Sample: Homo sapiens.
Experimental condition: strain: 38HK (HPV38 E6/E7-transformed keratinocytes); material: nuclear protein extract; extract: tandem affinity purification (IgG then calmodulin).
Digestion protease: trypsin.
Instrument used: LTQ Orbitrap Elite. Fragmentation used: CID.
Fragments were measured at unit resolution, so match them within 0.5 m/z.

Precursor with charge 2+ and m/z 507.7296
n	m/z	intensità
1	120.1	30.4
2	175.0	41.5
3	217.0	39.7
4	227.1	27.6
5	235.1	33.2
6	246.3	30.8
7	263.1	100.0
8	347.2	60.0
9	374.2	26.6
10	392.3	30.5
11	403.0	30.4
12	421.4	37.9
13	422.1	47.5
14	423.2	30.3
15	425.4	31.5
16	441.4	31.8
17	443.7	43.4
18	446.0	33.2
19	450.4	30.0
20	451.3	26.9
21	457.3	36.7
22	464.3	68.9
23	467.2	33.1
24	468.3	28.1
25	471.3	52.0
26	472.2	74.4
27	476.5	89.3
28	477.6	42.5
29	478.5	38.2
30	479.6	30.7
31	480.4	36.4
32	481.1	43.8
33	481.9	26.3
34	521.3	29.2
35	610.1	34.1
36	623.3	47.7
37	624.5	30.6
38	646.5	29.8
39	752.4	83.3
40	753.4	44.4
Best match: FDEEFTAR (confident)
Elemental formula: C45H63N11O16 | Error: -0.8 ppm | Bonds covered: 6 of 7 | Protein match: Protein diaphanous homolog 2 (DIAPH2, O60879) | Protein's organism: Homo sapiens | Precursor neutral mass: 1013.445 Da | Order not shown by the fragments: F1-D2
What each peak is: 175.0 (y1), 235.1 (a2), 246.3 (y2), 263.1 (b2), 347.2 (y3), 374.2 (b3-H2O), 521.3 (b4), 623.3 (y5), 752.4 (y6), 753.4 (y6 iso1)